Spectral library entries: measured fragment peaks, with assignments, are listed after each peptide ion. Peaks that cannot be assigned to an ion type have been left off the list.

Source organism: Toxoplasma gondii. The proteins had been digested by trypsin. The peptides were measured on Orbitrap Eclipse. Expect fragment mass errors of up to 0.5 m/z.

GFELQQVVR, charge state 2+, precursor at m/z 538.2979
86.03 4814 [imm. L/I]
120.04 4323 [imm. F]
175.13 3188 [y1]
177.09 9999 [a2]
187.19 2272 [b2-H2O]
205.09 6728 [b2]
274.23 1852 [y2]
334.13 4096 [b3]
373.26 2135 [y3]
501.40 4326 [y4]
629.54 8539 [y5]
630.49 2558 [y5 13C]
742.59 6503 [y6]
743.60 2240 [y6 13C]
853.60 1339 [y7-H2O]
871.60 6396 [y7]
872.61 3156 [y7 13C]
ID confidence: high

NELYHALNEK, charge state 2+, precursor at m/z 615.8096
86.06 2734 [imm. L/I]
129.10 2057 [y1-H2O]
147.15 3012 [y1]
216.11 1610 [a2]
356.27 9999 [y6++]
373.27 4882 [y3-NH3]
374.27 1188 [y3-NH3 13C]
486.34 1144 [y4-NH3]
494.42 1180 [y8++]
503.34 1416 [y4]
558.90 944 [y9++]
574.42 1809 [y5]
711.48 2424 [y6]
712.53 1394 [y6 13C]
841.57 1010 [b7]
874.56 3071 [y7]
875.50 1352 [y7 13C]
987.60 1810 [y8]
988.61 936 [y8 13C]
ID confidence: high

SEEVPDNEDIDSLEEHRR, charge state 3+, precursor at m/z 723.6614
175.16 350 [y1]
189.12 961 [a2]
217.10 2112 [b2]
328.14 218 [b3-H2O]
346.17 2108 [b3]
445.26 256 [b4]
575.92 897 [y14+++]
577.99 536 [y9++]
635.55 400 [y10++]
757.15 2024 [y12++]
814.68 537 [y13++]
863.20 9999 [y14++]
912.73 738 [y15++]
926.61 471 [y7]
977.21 942 [y16++]
ID confidence: high

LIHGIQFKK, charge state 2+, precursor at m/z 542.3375
110.03 1561 [imm. H]
129.16 2907 [y1-H2O]
147.09 1907 [y1]
199.15 1637 [a2]
346.18 503 [b3-H2O]
364.23 1180 [b3]
429.47 9999 [y7++]
532.34 502 [y4-H2O]
533.51 1222 [precursor-H2O++]
662.46 626 [b6]
720.54 2324 [y6]
721.53 889 [y6 13C]
857.61 2121 [y7]
858.55 915 [y7 13C]
ID confidence: high

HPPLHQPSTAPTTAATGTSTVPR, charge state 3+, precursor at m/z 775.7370
110.09 4287 [imm. H]
235.21 2807 [b2]
272.24 2405 [y2]
498.49 2556 [b9++]
533.97 4504 [b10++]
582.41 2500 [b5 or b11++]
630.62 3144 [y13++]
665.66 3552 [y20+++ or y14++]
674.62 5356 [b13-H2O++]
709.85 2878 [b14-H2O++]
710.55 8261 [b6]
711.51 3632 [b6 13C]
717.54 7538 [y7]
818.58 9999 [y8]
819.59 4658 [y8 13C]
889.58 8432 [y9]
890.58 4934 [y9 13C]
960.66 5449 [y10]
961.67 3313 [y10 13C]
1048.68 2375 [b10-H2O]
1061.71 3818 [y11]
1066.72 6479 [b10]
1067.71 4074 [b10 13C]
1094.96 2766 [y22++]
1259.85 7660 [y13]
1260.85 5351 [y13 13C]
ID confidence: high